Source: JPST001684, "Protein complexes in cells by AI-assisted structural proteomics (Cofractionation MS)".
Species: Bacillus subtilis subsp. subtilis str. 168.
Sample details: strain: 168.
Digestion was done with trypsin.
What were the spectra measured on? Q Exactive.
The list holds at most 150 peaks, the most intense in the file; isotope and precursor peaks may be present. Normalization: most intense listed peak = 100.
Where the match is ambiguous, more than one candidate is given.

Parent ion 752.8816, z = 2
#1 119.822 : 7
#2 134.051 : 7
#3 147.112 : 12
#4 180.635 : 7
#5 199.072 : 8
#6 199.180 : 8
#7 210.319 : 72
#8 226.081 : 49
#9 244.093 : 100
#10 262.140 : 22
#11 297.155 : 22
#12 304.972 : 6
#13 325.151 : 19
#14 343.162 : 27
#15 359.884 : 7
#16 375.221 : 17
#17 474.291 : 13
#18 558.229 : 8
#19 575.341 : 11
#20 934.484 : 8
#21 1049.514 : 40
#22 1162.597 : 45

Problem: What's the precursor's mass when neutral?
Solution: 1503.749 Da, which is the difference m/z − 1.00728 multiplied by 2.

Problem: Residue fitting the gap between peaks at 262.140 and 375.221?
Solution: A gap of 113.081 fits leucine or isoleucine (L/I), residue mass 113.084.

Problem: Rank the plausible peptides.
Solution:
1) ENVIDEMVTVLDK (prob. 0.99)

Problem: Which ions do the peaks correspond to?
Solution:
| m/z | ion |
|---|---|
| 147.11 | y1 |
| 226.08 | b2-H2O |
| 244.09 | b2 |
| 262.14 | y2 |
| 325.15 | b3-H2O |
| 343.16 | b3 |
| 375.22 | y3 |
| 474.29 | y4 |
| 575.34 | y5 |
| 934.48 | y8 |
| 1049.51 | y9 |
| 1162.60 | y10 |

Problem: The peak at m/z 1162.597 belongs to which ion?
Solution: m/z 1162.597 corresponds to y10, i.e. the last 10 residues (IDEMVTVLDK), charge 1+.

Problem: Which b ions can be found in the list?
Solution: b2 and b3.